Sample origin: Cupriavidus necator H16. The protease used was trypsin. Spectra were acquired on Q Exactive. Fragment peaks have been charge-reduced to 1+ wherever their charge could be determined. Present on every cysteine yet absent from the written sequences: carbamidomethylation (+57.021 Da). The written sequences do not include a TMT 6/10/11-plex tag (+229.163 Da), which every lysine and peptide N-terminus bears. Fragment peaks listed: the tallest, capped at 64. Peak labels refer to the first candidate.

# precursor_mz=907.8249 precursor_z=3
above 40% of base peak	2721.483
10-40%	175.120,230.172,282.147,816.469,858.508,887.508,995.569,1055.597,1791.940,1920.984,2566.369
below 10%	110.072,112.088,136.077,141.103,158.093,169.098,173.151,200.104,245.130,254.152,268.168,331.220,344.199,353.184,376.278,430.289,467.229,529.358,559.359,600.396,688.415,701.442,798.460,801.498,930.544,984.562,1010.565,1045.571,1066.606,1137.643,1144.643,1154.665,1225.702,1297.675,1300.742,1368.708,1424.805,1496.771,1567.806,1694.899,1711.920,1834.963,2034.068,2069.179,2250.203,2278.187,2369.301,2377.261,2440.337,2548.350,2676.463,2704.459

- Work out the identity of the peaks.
  175.120	y1 +R
559.359	y5
858.508	y8 +GIE
995.569	y9 +H
1066.606	y10 +A
1137.643	y11 +A
1297.675	y12 +C
1368.708	y13 +A
1496.771	y14 +Q
1567.806	y15 +A
1834.963	y18 +PAV
331.220	b1 +T
430.289	b2 +V
529.358	b3 +V
600.396	b4 +A
701.442	b5 +T
816.469	b6 +D
887.508	b7 +A
984.562	b8 +P
1055.597	b9 +A
1154.665	b10 +V
1225.702	b11 +A
1424.805	b13 +QA
1920.984	b18
2034.068	b19 +I
158.093	y1-NH3
798.460	b6-H2O
2721.483	p
141.103	int AP-CO
169.098	int AP
200.104	int AQ
268.168	int PAV
110.072	immonium H
112.088	immonium R-NH3
230.172	intact tag

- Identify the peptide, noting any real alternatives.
  TVVATDAPAVAQACAAHGIEAVLTR (confidence 0.99)